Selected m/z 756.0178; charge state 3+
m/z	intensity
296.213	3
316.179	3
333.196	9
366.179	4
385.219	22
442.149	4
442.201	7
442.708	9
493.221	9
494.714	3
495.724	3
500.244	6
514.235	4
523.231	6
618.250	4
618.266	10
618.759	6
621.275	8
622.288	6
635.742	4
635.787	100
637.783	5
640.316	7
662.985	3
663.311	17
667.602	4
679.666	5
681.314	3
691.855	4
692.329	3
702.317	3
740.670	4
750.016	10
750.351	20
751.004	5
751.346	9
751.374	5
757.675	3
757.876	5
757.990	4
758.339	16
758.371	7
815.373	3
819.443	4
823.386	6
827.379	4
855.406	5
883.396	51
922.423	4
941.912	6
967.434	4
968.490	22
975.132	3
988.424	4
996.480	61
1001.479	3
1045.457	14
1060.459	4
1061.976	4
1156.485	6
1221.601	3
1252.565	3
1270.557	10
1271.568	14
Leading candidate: RLN(+0.98)DYYGLPQGTEHQC(+57.02)WK (more likely than not, 70%) / RIN(+0.98)DYYGLPQGTEHQC(+57.02)WK (less likely, 30%)
Assignments for the first candidate: y2 (333.196); y3 (493.221); y4 (621.275); y5 (758.339); y7 (988.424); y7^2 (494.714); y8 (1045.457); y8^2 (523.231); y10 (1270.557); y10^2 (635.787); y11^2 (692.329); b3 (385.219); b4 (500.244); b5 (663.311); b7 (883.396); b7^2 (442.201); b8 (996.480); b10 (1221.601); b14^2 (823.386); b16^2 (967.434); b17^2 (1060.459); y9-NH3 (1156.485); y10-H2O (1252.565); a7 (855.406); a8 (968.490); precursor-H2O^3 (750.016); precursor-NH3^3 (750.351); y10 iso1 (1271.568)

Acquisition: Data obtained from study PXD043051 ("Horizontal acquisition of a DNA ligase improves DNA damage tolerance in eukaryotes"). Organism: Adineta vaga. Sample conditions: material: whole animal soluble protein extract. Enzymatic digestion was performed using trypsin. The data come from timsTOF Pro.